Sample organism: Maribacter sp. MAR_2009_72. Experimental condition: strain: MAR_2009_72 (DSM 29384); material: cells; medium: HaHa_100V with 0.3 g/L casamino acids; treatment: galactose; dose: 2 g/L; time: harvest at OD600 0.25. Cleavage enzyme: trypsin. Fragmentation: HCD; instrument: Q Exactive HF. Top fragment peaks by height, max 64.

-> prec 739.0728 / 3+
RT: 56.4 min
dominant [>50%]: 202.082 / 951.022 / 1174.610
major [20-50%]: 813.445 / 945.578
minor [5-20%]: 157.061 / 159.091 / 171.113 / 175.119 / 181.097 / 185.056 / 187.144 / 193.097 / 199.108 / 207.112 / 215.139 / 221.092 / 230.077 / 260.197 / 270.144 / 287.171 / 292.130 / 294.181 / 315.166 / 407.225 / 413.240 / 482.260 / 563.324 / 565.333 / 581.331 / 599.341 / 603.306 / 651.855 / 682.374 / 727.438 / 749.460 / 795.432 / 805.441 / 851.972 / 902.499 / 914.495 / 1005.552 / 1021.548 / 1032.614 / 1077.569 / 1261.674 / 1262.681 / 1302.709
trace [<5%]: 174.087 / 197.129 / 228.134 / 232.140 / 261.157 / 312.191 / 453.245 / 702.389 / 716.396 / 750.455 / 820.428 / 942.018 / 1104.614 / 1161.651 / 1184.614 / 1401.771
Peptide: SNIPTITSVKPYTPLELEGR
Confidence: 0.99
PTMs: none | Intensity explained: 66% | Measured neutral mass: 2214.197 Da | Residues whose order the peaks leave open: S1-N2, T7-S8, E16-L17
Peak assignments:
175.12	y1
232.14	y2
181.10	y3++
603.31	y5
716.40	y6
813.45	y7
407.23	y7++
914.50	y8
1077.57	y9
1174.61	y10
1302.71	y11
651.86	y11++
1401.77	y12
795.43	y14++
851.97	y15++
902.50	y16++
951.02	y17++
202.08	b2
315.17	b3
942.02	y17-H2O++
185.06	b2-NH3
174.09	a2
287.17	a3
171.11	internal PT-CO
187.14	internal TI-CO
197.13	internal TI-H2O
199.11	internal PT
215.14	internal TI
228.13	internal NI
294.18	internal IPT-H2O
312.19	internal IPT
413.24	internal PTIT
599.34	internal PTITSV